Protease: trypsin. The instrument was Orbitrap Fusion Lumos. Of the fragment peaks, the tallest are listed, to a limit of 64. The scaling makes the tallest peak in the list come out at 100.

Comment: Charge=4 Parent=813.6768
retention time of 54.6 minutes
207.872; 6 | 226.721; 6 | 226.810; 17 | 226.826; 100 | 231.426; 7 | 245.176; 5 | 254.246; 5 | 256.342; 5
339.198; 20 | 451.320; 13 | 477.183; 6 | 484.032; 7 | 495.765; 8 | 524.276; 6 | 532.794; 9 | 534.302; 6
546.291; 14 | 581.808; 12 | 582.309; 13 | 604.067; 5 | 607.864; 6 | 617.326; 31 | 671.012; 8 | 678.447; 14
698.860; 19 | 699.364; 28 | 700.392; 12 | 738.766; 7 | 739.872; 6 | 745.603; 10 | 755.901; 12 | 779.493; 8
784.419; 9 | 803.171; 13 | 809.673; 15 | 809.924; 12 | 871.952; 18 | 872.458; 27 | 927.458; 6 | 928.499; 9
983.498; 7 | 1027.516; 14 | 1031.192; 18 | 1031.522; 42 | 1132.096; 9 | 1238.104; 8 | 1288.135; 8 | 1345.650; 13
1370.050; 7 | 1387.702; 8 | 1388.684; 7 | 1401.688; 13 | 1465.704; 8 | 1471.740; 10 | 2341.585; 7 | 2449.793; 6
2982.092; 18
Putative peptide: (tmtpro)-RTDAQNTAAYIGNGDRAETYTGGLK(tmtpro)
Est. probability: 99%
Next best: -
Elemental formula: C126[13C]14H225N37[15N]4O47; Calculated mass: 3250.6828 Da; Share of listed intensity explained: 42%; Observed mass: 3250.678 Da; Residues the ladder does not order: R1-T2, A4-N6, G12-D15, R16-Y20, G22-L24
Annotation:
207.872; 6 <?> | 226.721; 6 <?> | 226.810; 17 <?> | 226.826; 100 <?> | 231.426; 7 <?> | 245.176; 5 <?> | 254.246; 5 <?> | 256.342; 5 <?>
339.198; 20 <b3++> | 451.320; 13 <y1> | 477.183; 6 <?> | 484.032; 7 <?> | 495.765; 8 <b6++> | 524.276; 6 <?> | 532.794; 9 <?> | 534.302; 6 <?>
546.291; 14 <b7++> | 581.808; 12 <b8++> | 582.309; 13 <b8++ M+1> | 604.067; 5 <?> | 607.864; 6 <?> | 617.326; 31 <b9++> | 671.012; 8 <?> | 678.447; 14 <y4>
698.860; 19 <b10++> | 699.364; 28 <b10++ M+1> | 700.392; 12 <y10++> | 738.766; 7 <?> | 739.872; 6 <?> | 745.603; 10 <?> | 755.901; 12 <?> | 779.493; 8 <y5>
784.419; 9 <?> | 803.171; 13 <?> | 809.673; 15 <?> | 809.924; 12 <?> | 871.952; 18 <y14++> | 872.458; 27 <y14++ M+1> | 927.458; 6 <?> | 928.499; 9 <y15++>
983.498; 7 <?> | 1027.516; 14 <?> | 1031.192; 18 <?> | 1031.522; 42 <b17-H2O++> | 1132.096; 9 <?> | 1238.104; 8 <?> | 1288.135; 8 <y22++> | 1345.650; 13 <y23++>
1370.050; 7 <?> | 1387.702; 8 <?> | 1388.684; 7 <?> | 1401.688; 13 <?> | 1465.704; 8 <?> | 1471.740; 10 <?> | 2341.585; 7 <?> | 2449.793; 6 <?>
2982.092; 18 <?>